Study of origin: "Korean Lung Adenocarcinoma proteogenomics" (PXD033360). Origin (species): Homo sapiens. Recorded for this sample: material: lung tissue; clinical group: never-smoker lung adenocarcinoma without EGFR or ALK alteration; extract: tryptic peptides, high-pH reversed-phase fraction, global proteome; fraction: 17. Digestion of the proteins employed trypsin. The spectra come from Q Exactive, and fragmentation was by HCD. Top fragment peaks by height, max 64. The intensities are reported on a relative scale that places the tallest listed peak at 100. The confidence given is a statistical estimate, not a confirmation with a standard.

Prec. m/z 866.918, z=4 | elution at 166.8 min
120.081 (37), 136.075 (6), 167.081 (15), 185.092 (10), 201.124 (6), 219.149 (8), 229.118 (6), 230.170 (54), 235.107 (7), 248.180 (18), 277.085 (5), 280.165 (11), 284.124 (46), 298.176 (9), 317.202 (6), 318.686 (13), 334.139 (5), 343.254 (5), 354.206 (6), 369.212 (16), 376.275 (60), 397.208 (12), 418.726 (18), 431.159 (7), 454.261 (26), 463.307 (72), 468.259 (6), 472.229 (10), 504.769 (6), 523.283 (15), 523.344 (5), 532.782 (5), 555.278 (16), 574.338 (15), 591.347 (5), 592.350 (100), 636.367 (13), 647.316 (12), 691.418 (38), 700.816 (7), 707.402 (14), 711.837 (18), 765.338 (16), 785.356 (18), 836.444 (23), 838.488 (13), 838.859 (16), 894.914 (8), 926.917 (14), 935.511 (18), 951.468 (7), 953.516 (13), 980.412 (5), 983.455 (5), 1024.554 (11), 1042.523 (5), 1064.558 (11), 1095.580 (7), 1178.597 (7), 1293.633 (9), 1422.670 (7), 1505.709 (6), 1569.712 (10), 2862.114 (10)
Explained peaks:
  592.35 y3
  463.31 y2
  376.28 y1
  230.17 cleaved tag
  284.12 int(PAD)
  691.42 y4
  120.08 imm. F
  935.51 y6-H2O
  555.28 int(PSLAAD)
  765.34 b11(2+)
  838.86 b12(2+)
  369.21 int(PSLA)
  574.34 y3-H2O
  167.08 int(PS-H2O)
  838.49 y5
  953.52 y6
  397.21 int(PADL)
  280.17 int(LPS-H2O)
  1024.55 y7
  185.09 int(PS)
  472.23 b6(2+)
  298.18 int(LPS)
  431.16 int(M[Oxidation]PAD)
  1095.58 y8
  700.82 b10(2+)
  317.20 b1
  229.12 int(EV)
  468.26 y6-H2O(2+)
  201.12 int(SL)
  1042.52 b7
  980.41 b15(2+)
  334.14 int(ADF)
  277.09 int(EM[Oxidation])
Suggested sequence: [TMT6plex]-SH[Oxidation]C[Carbamidomethyl]IAEVENDEM[Oxidation]PADLPSLAADFVESK[TMT6plex] (prob. 30%)
Precursor neutral mass: 3463.643 Da